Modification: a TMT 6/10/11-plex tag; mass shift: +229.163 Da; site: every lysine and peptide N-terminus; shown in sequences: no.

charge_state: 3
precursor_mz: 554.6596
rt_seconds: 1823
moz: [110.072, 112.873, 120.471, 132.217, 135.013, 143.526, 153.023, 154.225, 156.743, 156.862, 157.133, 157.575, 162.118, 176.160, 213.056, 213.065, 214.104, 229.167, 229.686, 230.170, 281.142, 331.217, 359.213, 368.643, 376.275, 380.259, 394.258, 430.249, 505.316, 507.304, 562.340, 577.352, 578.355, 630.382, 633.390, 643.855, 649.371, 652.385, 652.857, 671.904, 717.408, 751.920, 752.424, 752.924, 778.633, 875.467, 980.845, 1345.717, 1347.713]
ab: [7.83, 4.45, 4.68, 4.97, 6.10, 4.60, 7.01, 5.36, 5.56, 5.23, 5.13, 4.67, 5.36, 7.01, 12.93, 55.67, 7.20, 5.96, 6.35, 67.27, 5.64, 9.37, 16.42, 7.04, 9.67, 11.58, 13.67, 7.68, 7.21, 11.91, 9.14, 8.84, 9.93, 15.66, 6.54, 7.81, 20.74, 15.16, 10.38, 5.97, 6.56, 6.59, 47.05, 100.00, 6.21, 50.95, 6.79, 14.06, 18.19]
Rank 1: EAKPESGEK
Assignment confidence: 99%
Modified residues: only the fixed ones
Monoisotopic mass: 1660.9604 Da
Precursor error: -2.1 ppm
Bond coverage: 7 of 8
Source protein: Smoothelin like 1 (SMTNL1, F6R563)
Location: 139-147
Observed mass: 1660.957 Da
Order not fixed by the main ion series: P4-E5
Fragment annotation: cleaved tag = 230.170, y6 = 875.467, y4 = 649.371, b1 = 359.213, y8++ = 652.385, b3++ = 394.258, b5++ = 507.304, y1 = 376.275, a1 = 331.217, y3 = 562.340, b8++ = 643.855, b2 = 430.249, y2 = 505.316

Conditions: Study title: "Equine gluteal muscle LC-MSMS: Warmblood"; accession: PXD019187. The specimen is from Equus caballus. Sample conditions: strain: Warmblood; material: gluteus medius muscle; mixed groups: myofibrillar myopathy and control horses in one TMT10 set; extract: RIPA buffer protein extract, tryptic peptides. Enzymatic digestion was performed using trypsin. The peptides were measured on Q Exactive HF.